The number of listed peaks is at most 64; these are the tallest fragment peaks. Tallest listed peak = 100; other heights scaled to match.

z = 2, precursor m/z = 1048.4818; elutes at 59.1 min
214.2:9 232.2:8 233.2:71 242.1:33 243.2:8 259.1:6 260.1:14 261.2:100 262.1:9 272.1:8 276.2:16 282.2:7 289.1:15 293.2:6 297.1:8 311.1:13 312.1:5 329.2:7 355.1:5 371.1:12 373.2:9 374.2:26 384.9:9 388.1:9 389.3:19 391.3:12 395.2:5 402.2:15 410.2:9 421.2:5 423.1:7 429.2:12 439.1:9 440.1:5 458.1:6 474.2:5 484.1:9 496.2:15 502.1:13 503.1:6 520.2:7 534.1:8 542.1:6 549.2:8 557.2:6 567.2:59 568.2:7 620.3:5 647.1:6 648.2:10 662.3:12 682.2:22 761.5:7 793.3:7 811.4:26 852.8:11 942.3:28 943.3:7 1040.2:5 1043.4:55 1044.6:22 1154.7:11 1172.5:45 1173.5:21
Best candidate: LFLQC(cam)VYETMEDAGYTR
Probability: 0.99
Elemental formula: C92H138N22O30S2
Error: +4.8 ppm
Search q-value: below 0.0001
From protein: Polyketide synthase PksL (pksL, Q05470)
Position in protein: 2017-2033
Taxon: Bacillus subtilis
Residues the ladder does not order: L1-F2, T16-R17
Fragment annotation: 276.2: y2+; 439.1: y3+; 496.2: y4+; 567.2: y5+; 682.2: y6+; 811.4: y7+; 942.3: y8+; 1043.4: y9+; 1172.5: y10+; 261.2: b2+; 374.2: b3+; 502.1: b4+; 662.3: b5+; 761.5: b6+; 259.1: y2-NH3+; 421.2: y3-H2O+; 549.2: y5-H2O+; 793.3: y7-H2O+; 233.2: a2+; 474.2: a4+; 568.2: y5+ 13C; 943.3: y8+ 13C; 1044.6: y9+ 13C; 1173.5: y10+ 13C

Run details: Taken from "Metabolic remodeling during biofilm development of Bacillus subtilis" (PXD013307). The origin of the sample is Bacillus subtilis subsp. subtilis NCIB 3610 = ATCC 6051 = DSM 10. Sample details: strain: NCIB 3610; material: pellicle biofilm cells; time: 32 h. Peptides were generated by digestion with trypsin. MS/MS fragmentation: HCD. Fragment masses are of low resolution, good to about 0.5 m/z.